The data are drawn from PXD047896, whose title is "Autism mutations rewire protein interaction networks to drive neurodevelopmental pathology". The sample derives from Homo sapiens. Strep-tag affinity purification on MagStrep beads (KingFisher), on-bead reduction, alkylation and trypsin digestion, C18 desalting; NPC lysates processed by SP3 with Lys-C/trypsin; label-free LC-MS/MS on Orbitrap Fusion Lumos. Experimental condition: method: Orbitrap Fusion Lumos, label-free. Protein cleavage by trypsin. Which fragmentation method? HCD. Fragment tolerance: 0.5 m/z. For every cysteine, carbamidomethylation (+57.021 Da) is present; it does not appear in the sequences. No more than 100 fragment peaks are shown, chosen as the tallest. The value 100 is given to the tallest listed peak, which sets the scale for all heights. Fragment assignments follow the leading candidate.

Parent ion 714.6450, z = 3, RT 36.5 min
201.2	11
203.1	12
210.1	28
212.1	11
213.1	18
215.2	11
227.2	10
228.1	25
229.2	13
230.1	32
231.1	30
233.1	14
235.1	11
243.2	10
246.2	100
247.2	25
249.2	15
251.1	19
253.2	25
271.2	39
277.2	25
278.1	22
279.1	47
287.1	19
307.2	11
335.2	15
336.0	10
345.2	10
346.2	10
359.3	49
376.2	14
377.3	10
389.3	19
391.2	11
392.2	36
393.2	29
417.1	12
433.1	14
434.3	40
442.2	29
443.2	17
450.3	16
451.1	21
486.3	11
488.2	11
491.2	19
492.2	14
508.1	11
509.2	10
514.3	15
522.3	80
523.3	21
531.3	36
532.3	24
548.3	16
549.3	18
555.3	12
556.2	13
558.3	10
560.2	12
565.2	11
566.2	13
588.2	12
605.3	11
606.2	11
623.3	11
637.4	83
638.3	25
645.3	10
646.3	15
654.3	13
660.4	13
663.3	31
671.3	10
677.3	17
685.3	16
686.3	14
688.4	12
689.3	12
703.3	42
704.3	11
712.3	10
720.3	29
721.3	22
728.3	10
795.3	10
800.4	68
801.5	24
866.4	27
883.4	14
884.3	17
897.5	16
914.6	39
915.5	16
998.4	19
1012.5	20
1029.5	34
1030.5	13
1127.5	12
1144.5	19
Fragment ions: {"246.2": "y2 +VK", "359.3": "y3 +I", "522.3": "y4 +Y", "637.4": "y5 +D", "800.4": "y6 +Y", "914.6": "y7 +N", "1029.5": "y8 +D", "1144.5": "y9 +D", "271.2": "b2 +[Carbamyl]-KV", "434.3": "b3 +Y", "548.3": "b4 +N", "663.3": "b5 +D", "720.3": "b6 +G", "883.4": "b7 +Y", "442.2": "b7²⁺", "228.1": "y2-H2O", "897.5": "y7-NH3", "253.2": "b2-H2O", "531.3": "b4-NH3", "646.3": "b5-NH3", "866.4": "b7-NH3", "243.2": "a2", "998.4": "b8 or b16²⁺", "523.3": "y4 isotope", "638.3": "y5 isotope", "801.5": "y6 isotope", "915.5": "y7 isotope", "1030.5": "y8 isotope"}
Peptide candidates:
- [Carbamyl]-KVYNDGYDDDNYDYIVK (strong)
Elemental formula: C95H132N22O35; Calculated monoisotopic mass: 2140.9225 Da; Precursor mass error: -4.4 ppm; Share of listed intensity explained: 45%; Bond coverage: 14 of 16; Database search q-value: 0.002; Species: Homo sapiens; Neutral mass: 2140.913 Da; Residues the ladder does not order: K1-V2, V16-K17